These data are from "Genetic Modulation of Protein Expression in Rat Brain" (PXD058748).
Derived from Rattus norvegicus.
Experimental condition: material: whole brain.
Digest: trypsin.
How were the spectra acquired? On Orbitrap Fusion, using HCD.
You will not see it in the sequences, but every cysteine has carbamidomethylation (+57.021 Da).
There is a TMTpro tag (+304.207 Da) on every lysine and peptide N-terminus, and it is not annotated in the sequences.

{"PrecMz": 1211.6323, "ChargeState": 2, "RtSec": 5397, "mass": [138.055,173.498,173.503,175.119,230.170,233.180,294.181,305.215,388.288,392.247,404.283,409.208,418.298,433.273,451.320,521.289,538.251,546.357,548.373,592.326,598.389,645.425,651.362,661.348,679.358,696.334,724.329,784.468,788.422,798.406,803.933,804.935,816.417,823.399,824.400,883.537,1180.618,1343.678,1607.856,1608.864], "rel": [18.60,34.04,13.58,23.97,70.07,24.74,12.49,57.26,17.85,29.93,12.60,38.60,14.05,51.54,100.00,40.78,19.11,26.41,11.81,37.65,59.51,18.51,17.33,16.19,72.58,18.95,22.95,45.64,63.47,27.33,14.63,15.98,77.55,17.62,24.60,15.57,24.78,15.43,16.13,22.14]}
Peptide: SEASHPPVDEWVWFK (very high, 99%)
Mods: only the fixed ones
Elemental formula: C102[13C]14H166N22[15N]4O30
Calculated mass: 2421.2614 Da
Precursor mass error: -4.7 ppm
Share of listed intensity explained: 61%
Cleavages seen: 9 of 14
Source protein: Basigin (Bsg, P26453)
Organism: Rattus norvegicus
Observed mass: 2421.250 Da
Residues whose order the peaks leave open: P6-W11
Peak labels: 294.181 (internal PPV) | 305.215 (tag ion) | 392.247 (b(1)) | 409.208 (internal PPVD) | 451.320 (y(1)) | 521.289 (b(2)) | 538.251 (internal PPVDE) | 592.326 (b(3)) | 598.389 (y(2)) | 651.362 (a(4)) | 661.348 (b(4)-18) | 679.358 (b(4)) | 724.329 (internal PPVDEW) | 784.468 (y(3)) | 788.422 (a(5)) | 798.406 (b(5)-18) | 803.933 (y(10)^2) | 816.417 (b(5)) | 883.537 (y(4))